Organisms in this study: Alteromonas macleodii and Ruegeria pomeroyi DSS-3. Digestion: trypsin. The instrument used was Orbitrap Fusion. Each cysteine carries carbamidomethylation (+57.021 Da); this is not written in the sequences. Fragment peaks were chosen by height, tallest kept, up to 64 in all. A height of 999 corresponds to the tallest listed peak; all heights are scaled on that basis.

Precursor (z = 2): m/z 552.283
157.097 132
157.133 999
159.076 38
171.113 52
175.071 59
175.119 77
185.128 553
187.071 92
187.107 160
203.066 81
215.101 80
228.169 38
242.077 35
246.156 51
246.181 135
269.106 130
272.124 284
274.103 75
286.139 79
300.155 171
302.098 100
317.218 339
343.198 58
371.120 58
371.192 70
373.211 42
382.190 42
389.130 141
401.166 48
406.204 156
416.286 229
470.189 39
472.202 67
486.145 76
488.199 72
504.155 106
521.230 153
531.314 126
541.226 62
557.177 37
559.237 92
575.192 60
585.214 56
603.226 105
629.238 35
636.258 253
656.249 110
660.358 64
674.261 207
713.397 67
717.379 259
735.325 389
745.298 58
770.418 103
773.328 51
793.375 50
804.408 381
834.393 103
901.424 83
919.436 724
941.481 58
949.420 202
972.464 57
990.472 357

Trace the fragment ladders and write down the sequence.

A neutral mass of 1102.551 Da follows from the precursor at m/z 552.283 with charge 2+.

We read the y series from the C-terminus, starting from water plus a proton (19.018):
y2 246.181: +227.163 = a mass that would fit K + V
y3 317.218: +71.037 = A
y4 416.286: +99.068 = V
y5 531.314: +115.028 = D
y6 660.358: +129.044 = E
y7 717.379: +57.021 = G
y8 804.408: +87.029 = S
y9 919.436: +115.028 = D
y10 990.472: +71.036 = A
Between the last y ion and the whole peptide (MH+): 113.09 = L/I

Reading the b ions from the N-terminus, with a proton (1.007) as the start:
b2 185.128: +184.121 = a mass that would fit A + L/I
b3 300.155: +115.027 = D

These steps get as far as LADSGEDVA<227.163>, leaving the gaps open. Read L as L or I.

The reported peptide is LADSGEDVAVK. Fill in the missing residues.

VK accounts for the 227.163 gap (calc. 227.163).
Peptide mass: 1102.551 Da (calculated).

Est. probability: 0.99
Peak labels:
246.181  y2
317.218  y3
416.286  y4
531.314  y5
660.358  y6
717.379  y7
804.408  y8
919.436  y9
990.472  y10
185.128  b2
300.155  b3
228.169  y2-18
901.424  y9-18
972.464  y10-18
157.133  a2
159.076  internal AD-28
171.113  internal VA
175.071  internal DS-28
187.071  internal AD
187.107  internal DV-28
203.066  internal DS
215.101  internal DV
274.103  internal ADS
286.139  internal DVA
302.098  internal GED
389.130  internal DSGE
401.166  internal GEDV
Another precursor seems to contribute: GVDVVDDSSGR (2+, m/z 553.26): b2 157.097, y1 175.119, b3 272.124, b4 371.192, y4 406.204, y5 521.230, y6 636.258, y7 735.325, y8 834.393, y9 949.420